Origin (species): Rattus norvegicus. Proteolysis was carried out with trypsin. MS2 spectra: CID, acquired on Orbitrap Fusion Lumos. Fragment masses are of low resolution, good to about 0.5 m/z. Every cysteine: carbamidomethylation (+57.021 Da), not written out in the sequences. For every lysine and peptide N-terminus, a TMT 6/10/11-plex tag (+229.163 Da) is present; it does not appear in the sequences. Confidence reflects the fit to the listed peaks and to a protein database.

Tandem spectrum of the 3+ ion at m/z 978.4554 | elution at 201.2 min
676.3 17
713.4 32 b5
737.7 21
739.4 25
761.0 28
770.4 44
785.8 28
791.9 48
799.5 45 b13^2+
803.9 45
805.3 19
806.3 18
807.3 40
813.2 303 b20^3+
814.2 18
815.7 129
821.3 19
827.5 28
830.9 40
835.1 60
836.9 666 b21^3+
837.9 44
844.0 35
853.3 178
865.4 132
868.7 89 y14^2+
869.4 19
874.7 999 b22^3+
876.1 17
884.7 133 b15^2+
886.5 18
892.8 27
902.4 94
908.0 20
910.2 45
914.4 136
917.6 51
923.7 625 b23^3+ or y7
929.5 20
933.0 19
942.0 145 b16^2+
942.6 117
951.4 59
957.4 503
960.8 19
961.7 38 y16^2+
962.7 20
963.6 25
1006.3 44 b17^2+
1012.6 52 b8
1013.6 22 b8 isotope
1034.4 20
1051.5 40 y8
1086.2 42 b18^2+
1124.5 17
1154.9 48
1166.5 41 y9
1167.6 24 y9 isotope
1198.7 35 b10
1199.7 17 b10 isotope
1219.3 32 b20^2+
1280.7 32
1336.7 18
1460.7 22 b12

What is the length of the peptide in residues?
The peptide is 24 residues long.

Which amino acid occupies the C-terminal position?
Phenylalanine, written F.

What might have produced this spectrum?
SPSIVLADADM[+15.9949]DHAVDQCHEALFF
P(correct): 99%
Other candidates: none in contention

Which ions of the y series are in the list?
y8, y9, y14 and y16.